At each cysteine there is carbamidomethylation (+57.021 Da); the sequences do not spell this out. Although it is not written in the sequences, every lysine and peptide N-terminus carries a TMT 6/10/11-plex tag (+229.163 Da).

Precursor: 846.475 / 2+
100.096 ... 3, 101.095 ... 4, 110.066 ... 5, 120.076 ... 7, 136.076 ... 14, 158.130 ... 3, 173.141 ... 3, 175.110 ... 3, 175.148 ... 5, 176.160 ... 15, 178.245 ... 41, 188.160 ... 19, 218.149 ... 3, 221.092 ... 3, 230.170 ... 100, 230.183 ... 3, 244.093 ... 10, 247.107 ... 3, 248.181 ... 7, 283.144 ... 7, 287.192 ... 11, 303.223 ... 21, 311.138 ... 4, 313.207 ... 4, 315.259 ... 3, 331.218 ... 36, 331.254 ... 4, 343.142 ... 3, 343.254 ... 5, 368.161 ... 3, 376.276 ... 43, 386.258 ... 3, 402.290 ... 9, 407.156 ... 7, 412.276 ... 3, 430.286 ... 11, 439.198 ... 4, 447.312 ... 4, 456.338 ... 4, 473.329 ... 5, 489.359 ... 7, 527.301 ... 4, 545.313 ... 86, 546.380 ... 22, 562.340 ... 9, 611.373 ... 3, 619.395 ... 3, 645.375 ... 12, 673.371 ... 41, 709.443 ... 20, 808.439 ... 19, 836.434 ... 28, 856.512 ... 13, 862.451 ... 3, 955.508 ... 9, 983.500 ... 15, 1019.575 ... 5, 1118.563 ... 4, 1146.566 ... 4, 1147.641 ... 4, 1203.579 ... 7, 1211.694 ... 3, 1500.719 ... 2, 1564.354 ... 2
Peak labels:
376.276: y1 +K
489.359: y2 +I
546.380: y3 +G
709.443: y4 +Y
856.512: y5 +F
1019.575: y6 +Y
1147.641: y7 +Q
331.218: b1 +T
430.286: b2 +V
545.313: b3 +D
673.371: b4 +Q
836.434: b5 +Y
983.500: b6 +F
1146.566: b7 +Y
1203.579: b8 +G
412.276: b2-H2O
527.301: b3-H2O
303.223: a1
402.290: a2
645.375: a4
808.439: a5
955.508: a6
1118.563: a7
221.092: int YG
244.093: int DQ
283.144: int YF-CO
311.138: int YF
368.161: int FYG
407.156: int DQY
439.198: int QYF
136.076: imm Y
230.170: whole tag
Sequence: TVDQYFYGIK, probability 99%
Formula: C75[13C]8H124N14[15N]2O21
Theoretical neutral mass: 1690.9336 Da
Intensity explained: 74%
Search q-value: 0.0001
Protein match: Lysosomal alpha-mannosidase (MAN2B1, O00754)
Residues: 80-89
Order not shown by the fragments: none

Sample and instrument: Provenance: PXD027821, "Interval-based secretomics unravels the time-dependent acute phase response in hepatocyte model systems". The analysed material came from Homo sapiens. Conditions of this sample: material: secretome (cell culture supernatant). Proteins were proteolysed with trypsin. Instrument: Q Exactive.